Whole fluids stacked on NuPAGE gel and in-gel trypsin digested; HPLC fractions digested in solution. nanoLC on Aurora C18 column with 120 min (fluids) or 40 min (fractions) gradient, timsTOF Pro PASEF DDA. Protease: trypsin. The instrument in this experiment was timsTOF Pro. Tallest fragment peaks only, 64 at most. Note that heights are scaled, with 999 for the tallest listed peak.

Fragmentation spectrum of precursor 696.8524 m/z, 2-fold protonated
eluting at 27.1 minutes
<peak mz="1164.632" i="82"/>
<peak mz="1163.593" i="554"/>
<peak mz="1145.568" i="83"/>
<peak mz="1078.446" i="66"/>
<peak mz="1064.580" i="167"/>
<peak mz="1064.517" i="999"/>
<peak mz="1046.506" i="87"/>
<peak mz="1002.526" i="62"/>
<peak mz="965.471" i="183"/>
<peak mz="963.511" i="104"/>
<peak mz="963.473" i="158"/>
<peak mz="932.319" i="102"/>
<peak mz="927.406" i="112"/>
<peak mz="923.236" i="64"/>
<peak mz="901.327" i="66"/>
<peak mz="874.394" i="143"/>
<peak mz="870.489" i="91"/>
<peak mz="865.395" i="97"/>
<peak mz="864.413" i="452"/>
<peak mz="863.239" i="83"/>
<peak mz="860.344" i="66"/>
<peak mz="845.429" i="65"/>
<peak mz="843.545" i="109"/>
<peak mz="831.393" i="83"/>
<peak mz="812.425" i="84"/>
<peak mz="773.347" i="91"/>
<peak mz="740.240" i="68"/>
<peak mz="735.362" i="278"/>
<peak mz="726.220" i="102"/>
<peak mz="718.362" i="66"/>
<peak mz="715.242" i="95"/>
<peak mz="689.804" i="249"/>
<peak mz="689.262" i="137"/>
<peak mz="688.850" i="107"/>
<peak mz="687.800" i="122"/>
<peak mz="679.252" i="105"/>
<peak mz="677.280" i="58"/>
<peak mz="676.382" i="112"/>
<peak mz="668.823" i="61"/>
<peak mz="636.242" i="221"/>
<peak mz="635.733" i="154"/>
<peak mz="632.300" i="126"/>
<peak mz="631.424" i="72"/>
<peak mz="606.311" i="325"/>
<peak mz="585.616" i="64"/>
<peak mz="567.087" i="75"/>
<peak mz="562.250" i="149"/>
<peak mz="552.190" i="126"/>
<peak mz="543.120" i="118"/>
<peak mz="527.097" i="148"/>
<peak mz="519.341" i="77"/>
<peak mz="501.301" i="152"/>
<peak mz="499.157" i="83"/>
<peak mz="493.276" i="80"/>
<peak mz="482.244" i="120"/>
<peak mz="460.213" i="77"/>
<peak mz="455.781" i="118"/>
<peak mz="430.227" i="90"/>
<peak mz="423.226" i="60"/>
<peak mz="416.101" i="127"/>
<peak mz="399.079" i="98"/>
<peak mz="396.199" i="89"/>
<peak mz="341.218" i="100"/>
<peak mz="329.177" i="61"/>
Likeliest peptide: TQVTVEESGSSLR
ID confidence: firm, 99%
Not ruled out: none in contention
Modifications: none
Elemental formula: C56H97N17O24
Theoretical neutral mass: 1391.6892 Da
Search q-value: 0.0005
Observed mass: 1391.690 Da
Order not shown by the fragments: T1-Q2, S8-R13
Ion assignments:
| m/z | ion |
|---|---|
| 606.311 | y6 |
| 735.362 | y7 |
| 864.413 | y8 |
| 963.473 | y9 |
| 482.244 | y9^2 |
| 1064.517 | y10 |
| 1163.593 | y11 |
| 329.177 | b3 |
| 430.227 | b4 |
| 1046.506 | y10-H2O |
| 1145.568 | y11-H2O |